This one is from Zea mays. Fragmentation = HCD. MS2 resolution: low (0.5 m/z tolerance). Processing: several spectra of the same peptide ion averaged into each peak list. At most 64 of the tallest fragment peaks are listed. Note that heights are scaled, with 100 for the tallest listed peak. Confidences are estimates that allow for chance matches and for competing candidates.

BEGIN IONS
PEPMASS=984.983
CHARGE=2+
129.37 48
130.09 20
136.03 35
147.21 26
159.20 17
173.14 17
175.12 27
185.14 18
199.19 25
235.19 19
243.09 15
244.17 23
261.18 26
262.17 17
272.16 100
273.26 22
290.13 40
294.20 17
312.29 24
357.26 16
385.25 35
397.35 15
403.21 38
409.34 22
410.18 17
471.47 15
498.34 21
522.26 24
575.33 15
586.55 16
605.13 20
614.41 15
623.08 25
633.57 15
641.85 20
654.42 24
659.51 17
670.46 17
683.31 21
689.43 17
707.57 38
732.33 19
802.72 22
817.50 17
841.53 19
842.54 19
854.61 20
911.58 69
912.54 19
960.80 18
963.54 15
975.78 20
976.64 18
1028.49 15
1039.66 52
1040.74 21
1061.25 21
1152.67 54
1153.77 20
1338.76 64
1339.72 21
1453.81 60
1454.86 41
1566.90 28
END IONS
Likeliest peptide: EC(+57.02)LIDGELQGFGQLHPR - 0.99
Chemical formula: C85H133N25O27S; Calculated monoisotopic mass: 1967.9523 Da; Matched intensity: 51%; Bond coverage: 12 of 16
Fragment assignments: y1 at 175.12 | y2 or b2-18 at 272.16 | b2 at 290.13 | b3-18 at 385.25 | b3 at 403.21 | y3 at 409.34 | b4-18 at 498.34 | y4 at 522.26 | y6-18 at 689.43 | y6 at 707.57 | b7 at 817.50 | y7 at 854.61 | y8 at 911.58 | y8 13C at 912.54 | y9 at 1039.66 | y9 13C at 1040.74 | y10 at 1152.67 | y10 13C at 1153.77 | y12 at 1338.76 | y12 13C at 1339.72 | y13 at 1453.81 | y13 13C at 1454.86 | y14 at 1566.90